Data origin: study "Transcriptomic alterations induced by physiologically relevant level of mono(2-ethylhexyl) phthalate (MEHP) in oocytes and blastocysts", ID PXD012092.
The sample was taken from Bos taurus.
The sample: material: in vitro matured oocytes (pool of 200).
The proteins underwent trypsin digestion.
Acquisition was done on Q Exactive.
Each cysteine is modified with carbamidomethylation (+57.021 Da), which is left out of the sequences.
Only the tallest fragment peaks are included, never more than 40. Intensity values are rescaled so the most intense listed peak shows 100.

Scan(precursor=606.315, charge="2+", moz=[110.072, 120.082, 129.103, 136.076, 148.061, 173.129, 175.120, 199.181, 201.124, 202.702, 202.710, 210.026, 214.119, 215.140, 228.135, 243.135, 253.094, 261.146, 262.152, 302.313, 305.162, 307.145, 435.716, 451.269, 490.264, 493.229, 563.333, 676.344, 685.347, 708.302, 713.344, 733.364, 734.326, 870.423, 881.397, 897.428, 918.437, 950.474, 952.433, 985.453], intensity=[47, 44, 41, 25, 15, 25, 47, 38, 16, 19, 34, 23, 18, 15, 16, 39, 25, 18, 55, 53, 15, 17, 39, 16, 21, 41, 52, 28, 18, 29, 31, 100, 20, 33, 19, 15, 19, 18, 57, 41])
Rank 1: LLDHGWVESR
How sure: firm
Also possible: none found
Molecular formula: C54H82N16O16 | Matched intensity: 43% | Bonds covered: 7 of 9 | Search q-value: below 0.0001 | Residues whose order the peaks leave open: V7-E8
Peak labels: 110.072 immonium H | 175.120 y1 | 199.181 a2 | 253.094 int. DH | 262.152 y2 | 435.716 y7++ | 490.264 y4 | 493.229 y8++ | 676.344 y5 | 733.364 y6 | 870.423 y7 | 950.474 b8 | 985.453 y8